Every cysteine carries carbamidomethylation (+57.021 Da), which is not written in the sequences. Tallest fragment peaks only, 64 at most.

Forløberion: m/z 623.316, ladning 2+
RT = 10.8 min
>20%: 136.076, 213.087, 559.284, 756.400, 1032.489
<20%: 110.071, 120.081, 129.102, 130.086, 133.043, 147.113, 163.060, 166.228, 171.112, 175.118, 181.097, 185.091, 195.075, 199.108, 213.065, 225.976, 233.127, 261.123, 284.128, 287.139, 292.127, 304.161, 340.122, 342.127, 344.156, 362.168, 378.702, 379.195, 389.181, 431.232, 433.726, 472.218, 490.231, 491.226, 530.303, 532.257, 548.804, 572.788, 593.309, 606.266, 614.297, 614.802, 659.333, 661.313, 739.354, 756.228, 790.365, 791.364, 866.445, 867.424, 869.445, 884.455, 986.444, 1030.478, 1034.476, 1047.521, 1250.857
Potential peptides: {"TPYQPEVAQGR": 0.99}
PTMs: none | Calculated monoisotopic mass: 1244.6149 Da | Cleavages seen: 7 of 10 | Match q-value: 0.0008 | Measured neutral mass: 1244.617 Da | Peptide ends: one end was not made by the enzyme
Identified fragments: 175.118: y1 +R; 431.232: y4 +AQG; 530.303: y5 +V; 756.400: y7 +PE; 378.702: y7++; 884.455: y8 +Q; 1047.521: y9 +Y; 572.788: y10++ +P; 199.108: b2 +TP; 362.168: b3 +Y; 490.231: b4 +Q; 866.445: y8-H2O; 867.424: y8-NH3; 433.726: y8-H2O++; 1030.478: y9-NH3; 181.097: b2-H2O; 344.156: b3-H2O; 472.218: b4-H2O; 171.112: a2; 614.802: parent-NH3++; 233.127: int PY-CO; 261.123: int PY; 292.127: int YQ; 389.181: int PYQ; 136.076: imm Y

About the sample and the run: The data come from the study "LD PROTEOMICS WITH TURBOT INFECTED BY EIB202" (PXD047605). The sample analysed here came from Scophthalmus maximus. Recorded for this sample: material: liver lipid droplets; time: 48 hours post-injection; treatment: PBS injection (control). Peptides were generated by digestion with trypsin. MS2 spectra: HCD, acquired on Q Exactive HF.